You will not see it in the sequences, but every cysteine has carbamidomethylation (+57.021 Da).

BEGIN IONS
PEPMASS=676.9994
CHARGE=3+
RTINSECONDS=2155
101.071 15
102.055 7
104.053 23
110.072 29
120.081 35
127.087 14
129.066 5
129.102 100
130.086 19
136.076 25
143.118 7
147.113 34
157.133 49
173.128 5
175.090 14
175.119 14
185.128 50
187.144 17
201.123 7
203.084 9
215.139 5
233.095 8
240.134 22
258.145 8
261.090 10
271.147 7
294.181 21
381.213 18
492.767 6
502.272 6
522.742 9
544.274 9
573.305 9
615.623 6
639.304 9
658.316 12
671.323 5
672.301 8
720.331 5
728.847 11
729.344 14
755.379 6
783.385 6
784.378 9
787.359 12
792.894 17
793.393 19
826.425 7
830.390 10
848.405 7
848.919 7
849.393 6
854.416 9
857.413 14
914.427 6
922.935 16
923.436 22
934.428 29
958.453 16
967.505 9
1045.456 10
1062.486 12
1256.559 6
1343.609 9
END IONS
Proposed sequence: IAMEKLSGHQFENYSFK
Chance of being right: 0.99
Competing matches: n/a
Calculated monoisotopic mass: 2027.9775 Da | Precursor mass error: -0.6 ppm | Backbone bonds with an ion: 15 of 16 | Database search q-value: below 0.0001 | Protein's organism: Homo sapiens | Measured neutral mass: 2027.976 Da
Labelled peaks:
129.102	y1-H2O
185.128	b2
157.133	a2
120.081	F immonium
147.113	y1
110.072	H immonium
934.428	y7
136.076	Y immonium
104.053	M immonium
240.134	int EK-H2O
923.436	y15^2 isotope
294.181	y2
793.393	y13^2 isotope
130.086	y1-NH3
381.213	y3
792.894	y13^2
958.453	y16^2
922.935	y15^2
101.071	Q immonium
857.413	y14^2
175.090	int AM-CO
729.344	y12^2 isotope
658.316	y5
787.359	y6
1062.486	y8
728.847	y12^2
261.090	int ME
1045.456	y8-NH3
784.378	y13-NH3^2
1343.609	y11
967.505	b9
203.084	int AM
544.274	y4
522.742	y8-H2O^2
639.304	y16^3
573.305	b5
672.301	y11^2
233.095	int ME-CO
258.145	int EK
102.055	E immonium
201.123	int LS
848.405	y14-H2O^2
615.623	y15^3
502.272	int MEKL
914.427	y15-NH3^2
1256.559	y10
720.331	y12-NH3^2
671.323	parent-NH3^3
173.128	int LS-CO

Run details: The sample comes from Homo sapiens. Proteins were cut into peptides with trypsin. Fragment spectra were generated by HCD and measured on Orbitrap Exploris 240.